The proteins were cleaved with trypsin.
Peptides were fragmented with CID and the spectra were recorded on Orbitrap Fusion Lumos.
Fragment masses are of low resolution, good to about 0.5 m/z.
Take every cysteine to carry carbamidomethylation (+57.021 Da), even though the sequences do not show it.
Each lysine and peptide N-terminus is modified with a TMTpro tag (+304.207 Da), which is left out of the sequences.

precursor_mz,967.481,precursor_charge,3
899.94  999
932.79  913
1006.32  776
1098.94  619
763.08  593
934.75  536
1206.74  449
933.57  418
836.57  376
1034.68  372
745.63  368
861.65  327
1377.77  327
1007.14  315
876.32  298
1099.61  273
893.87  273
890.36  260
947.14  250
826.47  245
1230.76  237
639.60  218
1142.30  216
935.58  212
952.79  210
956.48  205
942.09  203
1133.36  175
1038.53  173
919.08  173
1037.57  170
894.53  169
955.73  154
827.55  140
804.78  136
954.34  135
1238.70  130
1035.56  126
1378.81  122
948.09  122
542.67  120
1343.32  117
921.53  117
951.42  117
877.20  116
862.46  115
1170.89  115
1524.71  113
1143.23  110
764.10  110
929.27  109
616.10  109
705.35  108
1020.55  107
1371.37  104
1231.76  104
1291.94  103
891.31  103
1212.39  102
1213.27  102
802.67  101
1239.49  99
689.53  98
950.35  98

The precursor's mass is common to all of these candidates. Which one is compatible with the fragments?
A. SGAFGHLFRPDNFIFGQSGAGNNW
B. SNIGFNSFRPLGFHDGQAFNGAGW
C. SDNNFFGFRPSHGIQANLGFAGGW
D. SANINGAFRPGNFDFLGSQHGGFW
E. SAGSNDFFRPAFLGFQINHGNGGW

SGAFGHLFRPDNFIFGQSGAGNNW, listed as A. In terms of matched b and y ions, the counts are 16 for A, 0 for B, 3 for C, 4 for D and 2 for E.

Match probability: 99%
Fragment matches:
b9 2+: 639.60
y7: 705.35
b11 2+ or y20 3+: 745.63
b12 2+: 802.67
b6 or b22 3+: 861.65
b13 2+: 876.32
y9 or y16 2+: 890.36
b14 2+: 932.79
b7-H2O: 956.48
b15 2+: 1006.32
y18 2+: 1020.55
b16 2+: 1034.68
y10: 1037.57
b17 2+: 1098.94
b18 2+: 1142.30
b19 2+: 1170.89
b22 2+: 1291.94